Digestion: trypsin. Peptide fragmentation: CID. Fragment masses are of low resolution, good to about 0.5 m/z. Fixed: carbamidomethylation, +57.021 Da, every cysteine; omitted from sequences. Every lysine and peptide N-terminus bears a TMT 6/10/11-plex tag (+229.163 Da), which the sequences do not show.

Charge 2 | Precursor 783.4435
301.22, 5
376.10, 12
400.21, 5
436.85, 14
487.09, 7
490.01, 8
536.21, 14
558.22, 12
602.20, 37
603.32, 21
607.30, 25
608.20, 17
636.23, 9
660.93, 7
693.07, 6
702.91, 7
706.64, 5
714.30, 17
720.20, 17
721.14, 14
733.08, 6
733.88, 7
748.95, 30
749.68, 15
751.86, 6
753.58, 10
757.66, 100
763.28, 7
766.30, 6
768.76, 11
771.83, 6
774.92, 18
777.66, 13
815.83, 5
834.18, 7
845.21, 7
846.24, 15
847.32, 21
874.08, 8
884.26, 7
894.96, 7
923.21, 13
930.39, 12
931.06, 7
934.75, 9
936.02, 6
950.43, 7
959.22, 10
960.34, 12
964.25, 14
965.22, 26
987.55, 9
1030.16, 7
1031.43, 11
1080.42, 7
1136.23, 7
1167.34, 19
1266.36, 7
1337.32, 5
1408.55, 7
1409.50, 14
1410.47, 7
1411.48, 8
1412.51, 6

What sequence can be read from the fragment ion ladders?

Since the precursor at m/z 783.4435 has charge 2+, its neutral mass is 1564.872 Da.

y series, reading in from the C-terminus, initial value water plus a proton (19.018):
y1 376.10: +357.08 = K(+229.16)
y2 536.21: +160.11 = C(+57.02)
y3 607.30: +71.09 = A
y4 720.20: +112.90 = L/I
y6 964.25: +244.05 = a gap that may be D + E, or F + P, or L/I + M, or M(+15.99) + P (this step gives no order)
The last y ion falls 601.63 short of MH+, which corresponds to a gap consistent with W + W, after taking off the terminal +229.16

b ladder from the N-terminus, baseline proton = 1.007:
b1 301.22: +300.21 = A with the terminal +229.16
b2 400.21: +98.99 = V
b3 487.09: +86.88 = S
b4 602.20: +115.11 = D
b5 733.08: +130.88 = M
b6 846.24: +113.16 = L/I
b7 959.22: +112.98 = L/I
Last b -> MH+ - H2O (whole peptide): 588.65 = a gap that this step does not resolve

Calculated mass 1564.872 Da; matched peptide AVSDMLIACK. These steps cannot tell L from I.

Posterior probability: 0.99
Labelled peaks:
y(1)+	376.10
y(2)+	536.21
y(3)+	607.30
y(4)+	720.20
y(6)+	964.25
b(1)+	301.22
b(2)+	400.21
b(3)+	487.09
b(4)+	602.20
b(5)+	733.08
b(6)+	846.24
b(7)+	959.22